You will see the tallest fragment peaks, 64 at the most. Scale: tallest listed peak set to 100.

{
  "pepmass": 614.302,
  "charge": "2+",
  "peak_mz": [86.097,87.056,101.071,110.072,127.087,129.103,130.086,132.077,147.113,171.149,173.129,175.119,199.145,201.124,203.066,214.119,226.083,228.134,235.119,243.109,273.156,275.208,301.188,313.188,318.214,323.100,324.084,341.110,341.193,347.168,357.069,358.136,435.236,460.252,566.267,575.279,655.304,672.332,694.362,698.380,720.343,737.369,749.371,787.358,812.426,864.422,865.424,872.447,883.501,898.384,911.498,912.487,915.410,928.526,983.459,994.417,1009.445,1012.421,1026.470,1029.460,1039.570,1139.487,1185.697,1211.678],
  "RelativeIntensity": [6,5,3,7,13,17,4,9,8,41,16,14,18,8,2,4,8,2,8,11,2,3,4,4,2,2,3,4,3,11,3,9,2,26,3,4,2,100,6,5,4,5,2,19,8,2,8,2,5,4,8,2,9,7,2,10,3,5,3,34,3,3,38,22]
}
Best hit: VVNQDPDIGDR (confident, 99%)
Formula: C50H82N16O20
Matched intensity: 53%
Backbone bonds with an ion: 8 of 10
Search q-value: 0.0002
Protein match: Alpha-1,4 glucan phosphorylase (glgP, A0A7H8UCN5)
Location: 611-621
Order taken from the database: G9-D10
Annotated peaks: {"672.332": "y6", "171.149": "a2", "1029.460": "y9", "460.252": "y4", "787.358": "y7", "199.145": "b2", "175.119": "y1", "347.168": "y3", "243.109": "internal NQ", "358.136": "internal NQD", "915.410": "y8", "86.097": "imm(L/I)", "87.056": "imm(N)", "313.188": "b3", "575.279": "y5", "898.384": "y8-NH3", "214.119": "internal VN", "101.071": "imm(Q)", "655.304": "y6-NH3"}

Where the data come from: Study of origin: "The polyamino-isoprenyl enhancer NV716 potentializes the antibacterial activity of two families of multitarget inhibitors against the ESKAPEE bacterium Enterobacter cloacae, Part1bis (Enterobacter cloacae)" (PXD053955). Species: Enterobacter cloacae. Sample details: strain: ATCC 23355; material: cell lysate; extract: streptavidin enrichment of click-labelled proteins. Digestion was done with trypsin. The instrument used was Q Exactive Plus. Peaks come from MaxQuant's processed lists, in which most multiply charged fragments are given as 1+.